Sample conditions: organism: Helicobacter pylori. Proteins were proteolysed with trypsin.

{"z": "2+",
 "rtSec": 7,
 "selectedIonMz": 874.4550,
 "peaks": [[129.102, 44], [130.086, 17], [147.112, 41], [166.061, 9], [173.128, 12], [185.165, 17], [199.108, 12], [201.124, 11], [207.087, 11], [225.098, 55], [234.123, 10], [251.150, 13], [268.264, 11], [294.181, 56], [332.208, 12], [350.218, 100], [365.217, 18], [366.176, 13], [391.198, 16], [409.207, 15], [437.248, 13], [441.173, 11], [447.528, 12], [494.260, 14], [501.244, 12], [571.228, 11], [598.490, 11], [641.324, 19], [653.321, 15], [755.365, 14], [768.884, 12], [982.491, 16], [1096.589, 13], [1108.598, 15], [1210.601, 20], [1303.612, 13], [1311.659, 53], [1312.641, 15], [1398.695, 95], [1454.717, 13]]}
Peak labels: 147.112 y(1) +K | 294.181 y(2) +F | 365.217 y(3) +A | 494.260 y(4) +E | 641.324 y(5) +F | 755.365 y(6) +N | 982.491 y(8) +NL | 1210.601 y(10) +DL | 1311.659 y(11) +T | 1398.695 y(12) +S | 350.218 b(3) +VLH | 437.248 b(4) +S | 653.321 b(6) +TD | 1454.717 b(13) | 129.102 y(1)-H2O | 130.086 y(1)-NH3 | 332.208 b(3)-H2O | 185.165 a(2) | 207.087 int. HS-H2O | 225.098 int. HS | 251.150 int. LH | 441.173 int. HSTD
Candidate: VLHSTDLNLNFEAFK 0.99
PTMs: none
Intensity explained: 75%
Bonds covered: 11 of 14
Stretches of unproven order: V1-H3, N8-L9